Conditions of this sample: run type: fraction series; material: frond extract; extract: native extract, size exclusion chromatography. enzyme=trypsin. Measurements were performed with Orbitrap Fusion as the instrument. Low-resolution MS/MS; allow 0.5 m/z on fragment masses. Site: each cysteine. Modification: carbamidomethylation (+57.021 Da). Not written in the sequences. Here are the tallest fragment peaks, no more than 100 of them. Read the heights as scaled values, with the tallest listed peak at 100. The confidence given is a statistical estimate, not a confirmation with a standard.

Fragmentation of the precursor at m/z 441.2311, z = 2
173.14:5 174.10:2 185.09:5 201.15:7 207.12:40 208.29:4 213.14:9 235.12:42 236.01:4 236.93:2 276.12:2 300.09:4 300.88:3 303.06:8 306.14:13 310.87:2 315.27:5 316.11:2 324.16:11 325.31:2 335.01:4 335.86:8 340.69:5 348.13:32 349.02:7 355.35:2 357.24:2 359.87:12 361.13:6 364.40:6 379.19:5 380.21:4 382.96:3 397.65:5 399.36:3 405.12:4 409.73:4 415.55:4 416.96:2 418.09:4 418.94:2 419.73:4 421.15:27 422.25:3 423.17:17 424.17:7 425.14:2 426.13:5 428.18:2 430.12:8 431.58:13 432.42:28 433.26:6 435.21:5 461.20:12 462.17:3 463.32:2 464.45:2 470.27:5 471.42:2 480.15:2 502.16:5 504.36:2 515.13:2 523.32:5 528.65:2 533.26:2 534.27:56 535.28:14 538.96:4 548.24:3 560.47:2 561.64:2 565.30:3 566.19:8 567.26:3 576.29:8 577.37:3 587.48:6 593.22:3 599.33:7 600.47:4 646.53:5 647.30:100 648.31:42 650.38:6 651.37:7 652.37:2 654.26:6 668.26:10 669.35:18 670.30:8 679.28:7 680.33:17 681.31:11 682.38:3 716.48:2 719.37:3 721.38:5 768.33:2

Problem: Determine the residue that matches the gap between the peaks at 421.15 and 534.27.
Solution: The observed gap, 113.12, agrees with the residue mass of leucine or isoleucine (L/I), 113.08.

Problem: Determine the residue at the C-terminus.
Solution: Residue: arginine (R).

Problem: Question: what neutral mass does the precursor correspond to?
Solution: 880.448 Da, from (m/z − 1.00728) × 2.

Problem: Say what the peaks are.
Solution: [(647.30, "y5"), (534.27, "y4"), (648.31, "y5+i"), (235.12, "b2"), (207.12, "a2"), (348.13, "b3"), (432.42, "precursor-H2O^2"), (421.15, "y3"), (535.28, "y4+i"), (306.14, "y2"), (461.20, "b4"), (324.16, "y5^2"), (576.29, "b5"), (577.37, "b5+i"), (422.25, "y3+i"), (462.17, "b4+i")]

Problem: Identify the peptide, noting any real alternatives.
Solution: SFILDMR - high, 95%

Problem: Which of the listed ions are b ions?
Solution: b2, b3, b4 and b5.